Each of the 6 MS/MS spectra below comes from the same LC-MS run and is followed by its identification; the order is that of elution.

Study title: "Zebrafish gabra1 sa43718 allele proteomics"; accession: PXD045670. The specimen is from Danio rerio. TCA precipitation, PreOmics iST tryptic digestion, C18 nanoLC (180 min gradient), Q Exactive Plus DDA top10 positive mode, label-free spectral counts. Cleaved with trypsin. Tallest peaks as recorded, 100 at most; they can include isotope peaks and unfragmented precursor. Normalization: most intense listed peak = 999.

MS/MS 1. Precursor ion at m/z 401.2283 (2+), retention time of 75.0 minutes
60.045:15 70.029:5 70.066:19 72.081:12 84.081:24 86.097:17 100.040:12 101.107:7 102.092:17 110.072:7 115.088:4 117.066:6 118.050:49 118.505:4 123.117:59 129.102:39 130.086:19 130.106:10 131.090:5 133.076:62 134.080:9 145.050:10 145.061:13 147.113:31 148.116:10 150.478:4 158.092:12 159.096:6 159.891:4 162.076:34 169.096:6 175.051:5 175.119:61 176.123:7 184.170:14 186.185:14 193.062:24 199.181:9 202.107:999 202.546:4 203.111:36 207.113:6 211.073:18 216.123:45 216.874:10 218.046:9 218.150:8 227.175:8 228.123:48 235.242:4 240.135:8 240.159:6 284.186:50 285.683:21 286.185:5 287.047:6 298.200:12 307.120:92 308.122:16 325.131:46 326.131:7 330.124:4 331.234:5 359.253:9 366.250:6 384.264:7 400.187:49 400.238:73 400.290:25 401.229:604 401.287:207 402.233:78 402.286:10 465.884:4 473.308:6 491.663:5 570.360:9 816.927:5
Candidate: SGSPAAIAK
Match confidence: very likely, 90%
Modified residues: none; Error: +3.5 ppm; Intensity explained: 27%; Protein's organism: Danio rerio
Fragment matches:
- 147.113: y1
- 218.150: y2
- 331.234: y3
- 473.308: y5
- 570.360: y6
- 285.683: y6^2
- 145.061: b2
- 129.102: y1-H2O
- 130.086: y1-NH3
- 60.045: a1
- 117.066: a2
- 401.229: precursor^2
- 70.066: imm. P
- 84.081: imm. K-NH3
- 86.097: imm. L/I
- 101.107: imm. K
- 130.106: y1-H2O 13C
- 131.090: y1-NH3 13C
- 286.185: y6^2 13C

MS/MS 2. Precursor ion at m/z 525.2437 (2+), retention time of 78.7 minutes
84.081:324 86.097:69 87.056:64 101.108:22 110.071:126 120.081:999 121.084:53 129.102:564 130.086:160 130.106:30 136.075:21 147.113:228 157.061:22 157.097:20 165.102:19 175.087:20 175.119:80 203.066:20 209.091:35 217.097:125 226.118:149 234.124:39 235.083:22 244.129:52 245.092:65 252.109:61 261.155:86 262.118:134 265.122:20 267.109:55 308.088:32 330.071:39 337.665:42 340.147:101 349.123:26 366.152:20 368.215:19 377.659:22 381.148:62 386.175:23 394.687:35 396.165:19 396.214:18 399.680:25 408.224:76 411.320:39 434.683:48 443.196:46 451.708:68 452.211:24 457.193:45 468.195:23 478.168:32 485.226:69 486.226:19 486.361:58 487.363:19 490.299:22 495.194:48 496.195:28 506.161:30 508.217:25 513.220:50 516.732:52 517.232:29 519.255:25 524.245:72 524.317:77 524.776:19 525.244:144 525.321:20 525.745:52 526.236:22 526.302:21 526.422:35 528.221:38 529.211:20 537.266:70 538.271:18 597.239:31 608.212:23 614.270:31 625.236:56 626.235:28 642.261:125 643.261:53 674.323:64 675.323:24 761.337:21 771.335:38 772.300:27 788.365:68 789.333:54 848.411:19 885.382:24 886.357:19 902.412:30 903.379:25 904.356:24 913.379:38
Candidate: FNNHEFNK
Match confidence: near certain, 99%
Modified residues: none; Error: +0.2 ppm; Intensity explained: 74%; Protein's organism: Danio rerio
Fragment matches:
- 147.113: y1
- 261.155: y2
- 408.224: y3
- 537.266: y4
- 674.323: y5
- 337.665: y5^2
- 788.365: y6
- 394.687: y6^2
- 902.412: y7
- 451.708: y7^2
- 262.118: b2
- 513.220: b4
- 642.261: b5
- 789.333: b6
- 903.379: b7
- 129.102: y1-H2O
- 130.086: y1-NH3
- 244.129: y2-NH3
- 519.255: y4-H2O
- 771.335: y6-NH3
- 386.175: y6-NH3^2
- 885.382: y7-NH3
- 443.196: y7-NH3^2
- 245.092: b2-NH3
- 625.236: b5-NH3
- 772.300: b6-NH3
- 234.124: a2
- 485.226: a4
- 614.270: a5
- 761.337: a6
- 516.732: precursor-NH3^2
- 525.244: precursor^2
- 252.109: int(NH)
- 267.109: int(HE)
- 366.152: int(NNH)
- 381.148: int(NHE)
- 495.194: int(NNHE)
- 528.221: int(NHEF)
- 84.081: imm. K-NH3
- 87.056: imm. N
- 101.108: imm. K
- 110.071: imm. H
- 120.081: imm. F
- 121.084: imm. F 13C
- 130.106: y1-H2O 13C
- 452.211: y7^2 13C
- 486.226: a4 13C
- 496.195: int(NNHE) 13C
- 517.232: precursor-NH3^2 13C
- 525.745: precursor^2 13C
- 538.271: y4 13C
- 626.235: b5-NH3 13C
- 643.261: b5 13C
- 675.323: y5 13C

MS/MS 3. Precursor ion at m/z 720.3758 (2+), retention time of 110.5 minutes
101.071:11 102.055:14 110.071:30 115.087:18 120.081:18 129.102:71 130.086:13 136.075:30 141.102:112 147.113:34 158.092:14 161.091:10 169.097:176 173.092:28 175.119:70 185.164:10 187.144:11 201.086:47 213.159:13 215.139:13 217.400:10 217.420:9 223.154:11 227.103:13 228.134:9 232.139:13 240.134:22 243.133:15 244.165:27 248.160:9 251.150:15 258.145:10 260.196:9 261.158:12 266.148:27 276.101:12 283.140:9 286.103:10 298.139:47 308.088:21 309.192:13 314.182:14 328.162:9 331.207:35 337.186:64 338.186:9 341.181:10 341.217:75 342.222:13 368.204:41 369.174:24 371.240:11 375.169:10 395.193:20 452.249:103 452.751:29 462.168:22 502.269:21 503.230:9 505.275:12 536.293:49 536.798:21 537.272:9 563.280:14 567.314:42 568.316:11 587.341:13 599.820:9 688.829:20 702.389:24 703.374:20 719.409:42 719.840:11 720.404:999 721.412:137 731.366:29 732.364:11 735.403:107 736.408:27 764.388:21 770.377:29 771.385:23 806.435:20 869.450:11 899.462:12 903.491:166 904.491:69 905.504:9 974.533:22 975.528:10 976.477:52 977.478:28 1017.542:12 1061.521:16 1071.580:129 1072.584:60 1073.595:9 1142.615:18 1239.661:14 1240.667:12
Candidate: AEPAPAPAPAPEPPK
Match confidence: very likely, 90%
Modified residues: none; Error: -6.0 ppm; Intensity explained: 46%; Protein's organism: Danio rerio
Fragment matches:
- 147.113: y1
- 244.165: y2
- 341.217: y3
- 567.314: y5
- 735.403: y7
- 368.204: y7^2
- 806.435: y8
- 903.491: y9
- 452.249: y9^2
- 974.533: y10
- 1071.580: y11
- 536.293: y11^2
- 1142.615: y12
- 1239.661: y13
- 201.086: b2
- 298.139: b3
- 369.174: b4
- 129.102: y1-H2O
- 130.086: y1-NH3
- 173.092: a2
- 341.181: a4
- 141.102: int(PA-CO)
- 169.097: int(PA)
- 227.103: int(EP)
- 240.134: int(APA)
- 266.148: int(PAP)
- 337.186: int(PAPA)
- 395.193: int(EPAP)
- 505.275: int(PAPAPA)
- 563.280: int(PAPAPE)
- 102.055: imm. E
- 342.222: y3 13C
- 452.751: y9^2 13C
- 536.798: y11^2 13C
- 568.316: y5 13C
- 736.408: y7 13C
- 904.491: y9 13C
- 975.528: y10 13C
- 1072.584: y11 13C
- 1073.595: y11 13C2
- 1240.667: y13 13C

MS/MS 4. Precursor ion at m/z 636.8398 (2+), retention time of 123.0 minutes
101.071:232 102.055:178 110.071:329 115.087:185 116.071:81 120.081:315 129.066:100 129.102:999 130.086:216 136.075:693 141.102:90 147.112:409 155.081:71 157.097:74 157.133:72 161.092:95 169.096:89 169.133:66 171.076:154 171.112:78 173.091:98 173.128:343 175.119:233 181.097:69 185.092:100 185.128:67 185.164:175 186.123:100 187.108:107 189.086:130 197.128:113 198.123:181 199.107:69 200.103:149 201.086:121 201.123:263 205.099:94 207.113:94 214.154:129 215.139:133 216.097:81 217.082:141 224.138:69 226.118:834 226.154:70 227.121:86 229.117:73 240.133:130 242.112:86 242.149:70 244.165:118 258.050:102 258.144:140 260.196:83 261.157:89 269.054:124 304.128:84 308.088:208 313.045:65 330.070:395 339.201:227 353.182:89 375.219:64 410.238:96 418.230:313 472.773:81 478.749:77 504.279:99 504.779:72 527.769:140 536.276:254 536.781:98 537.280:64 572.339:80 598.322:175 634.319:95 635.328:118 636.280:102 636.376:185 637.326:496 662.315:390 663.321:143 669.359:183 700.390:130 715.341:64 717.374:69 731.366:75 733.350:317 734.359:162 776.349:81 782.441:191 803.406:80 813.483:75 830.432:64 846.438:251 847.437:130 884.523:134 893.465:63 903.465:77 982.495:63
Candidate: TSAEALQLASGPK
Match confidence: very likely, 90%
Modified residues: none; Error: -5.6 ppm; Intensity explained: 19%; Protein's organism: Danio rerio
Fragment matches:
- 147.112: y1
- 244.165: y2
- 572.339: y6
- 700.390: y7
- 813.483: y8
- 884.523: y9
- 189.086: b2
- 129.102: y1-H2O
- 130.086: y1-NH3
- 226.154: y2-H2O
- 171.076: b2-H2O
- 242.112: b3-H2O
- 161.092: a2
- 101.071: imm. Q
- 102.055: imm. E

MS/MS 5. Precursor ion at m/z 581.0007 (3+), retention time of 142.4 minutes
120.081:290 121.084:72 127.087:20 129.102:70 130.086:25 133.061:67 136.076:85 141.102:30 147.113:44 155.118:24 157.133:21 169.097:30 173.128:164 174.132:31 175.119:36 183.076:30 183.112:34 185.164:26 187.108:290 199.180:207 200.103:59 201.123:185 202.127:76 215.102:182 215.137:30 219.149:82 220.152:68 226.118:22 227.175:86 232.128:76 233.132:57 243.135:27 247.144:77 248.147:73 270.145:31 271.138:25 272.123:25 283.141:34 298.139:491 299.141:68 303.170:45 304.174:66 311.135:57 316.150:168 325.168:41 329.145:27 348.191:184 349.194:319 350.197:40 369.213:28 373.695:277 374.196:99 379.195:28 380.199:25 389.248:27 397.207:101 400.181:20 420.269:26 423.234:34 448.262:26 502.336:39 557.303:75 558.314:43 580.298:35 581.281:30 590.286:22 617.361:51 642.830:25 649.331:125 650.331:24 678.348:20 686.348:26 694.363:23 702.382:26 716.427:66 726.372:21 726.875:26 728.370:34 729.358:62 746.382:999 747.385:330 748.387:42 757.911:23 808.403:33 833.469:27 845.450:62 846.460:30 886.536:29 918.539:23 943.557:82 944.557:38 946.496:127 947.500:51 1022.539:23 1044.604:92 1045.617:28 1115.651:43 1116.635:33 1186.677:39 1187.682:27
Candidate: LLEAQAATGGIVDLNKK
Match confidence: very likely, 90%
Modified residues: none; Error: +1.2 ppm; Intensity explained: 12%; Protein's organism: Danio rerio
Fragment matches:
- 147.113: y1
- 389.248: y3
- 502.336: y4
- 617.361: y5
- 716.427: y6
- 886.536: y8
- 943.557: y9
- 1044.604: y10
- 1115.651: y11
- 1186.677: y12
- 757.911: y15^2
- 227.175: b2
- 129.102: y1-H2O
- 130.086: y1-NH3
- 199.180: a2
- 944.557: y9 13C
- 1187.682: y12 13C
Probable co-eluting peptide: DVTVPPETFR (2+), giving y1 175.119, b2 215.102, b3 316.150, y3 423.234, y5 649.331, y6 746.382, y7 845.450, y8 946.496

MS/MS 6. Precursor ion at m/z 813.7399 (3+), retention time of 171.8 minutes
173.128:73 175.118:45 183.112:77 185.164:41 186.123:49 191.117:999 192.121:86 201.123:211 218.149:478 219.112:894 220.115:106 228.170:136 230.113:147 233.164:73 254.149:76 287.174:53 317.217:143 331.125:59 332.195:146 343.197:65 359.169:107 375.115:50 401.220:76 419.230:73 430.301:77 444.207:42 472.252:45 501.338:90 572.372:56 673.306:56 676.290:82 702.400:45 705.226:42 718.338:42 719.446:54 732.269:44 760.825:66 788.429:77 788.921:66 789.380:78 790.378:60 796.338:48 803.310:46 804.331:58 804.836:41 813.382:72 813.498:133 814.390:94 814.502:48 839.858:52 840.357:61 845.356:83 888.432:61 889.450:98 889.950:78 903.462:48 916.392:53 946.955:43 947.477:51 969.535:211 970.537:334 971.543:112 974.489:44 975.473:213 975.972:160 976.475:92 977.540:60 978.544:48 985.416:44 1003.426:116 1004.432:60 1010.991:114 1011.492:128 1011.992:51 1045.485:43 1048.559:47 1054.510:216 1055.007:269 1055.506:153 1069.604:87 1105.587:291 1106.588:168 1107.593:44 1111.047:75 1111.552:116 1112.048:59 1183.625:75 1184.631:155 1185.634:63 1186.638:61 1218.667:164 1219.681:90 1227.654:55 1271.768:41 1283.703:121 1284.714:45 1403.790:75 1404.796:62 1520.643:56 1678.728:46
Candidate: AFLSAGDSDGDGKIGAEEFAALVKA
Match confidence: near certain, 99%
Modified residues: none; Error: +0.5 ppm; Intensity explained: 63%; Protein's organism: Danio rerio
Fragment matches:
- 218.149: y2
- 317.217: y3
- 430.301: y4
- 501.338: y5
- 572.372: y6
- 719.446: y7
- 977.540: y9
- 1048.559: y10
- 1105.587: y11
- 1218.667: y12
- 1403.790: y14
- 702.400: y14^2
- 788.429: y16^2
- 889.450: y18^2
- 946.955: y19^2
- 975.473: y20^2
- 1010.991: y21^2
- 1054.510: y22^2
- 1111.047: y23^2
- 219.112: b2
- 332.195: b3
- 419.230: b4
- 201.123: y2-NH3
- 401.220: b4-H2O
- 472.252: b5-H2O
- 191.117: a2
- 186.123: int(GK)
- 228.170: int(VK)
- 331.125: int(SAGD)
- 375.115: int(GDSD)
- 192.121: a2 13C
- 220.115: b2 13C
- 889.950: y18^2 13C
- 975.972: y20^2 13C
- 976.475: y20^2 13C2
- 978.544: y9 13C
- 1011.492: y21^2 13C
- 1011.992: y21^2 13C2
- 1055.007: y22^2 13C
- 1055.506: y22^2 13C2
- 1106.588: y11 13C
- 1107.593: y11 13C2
- 1111.552: y23^2 13C
- 1112.048: y23^2 13C2
- 1219.681: y12 13C
- 1404.796: y14 13C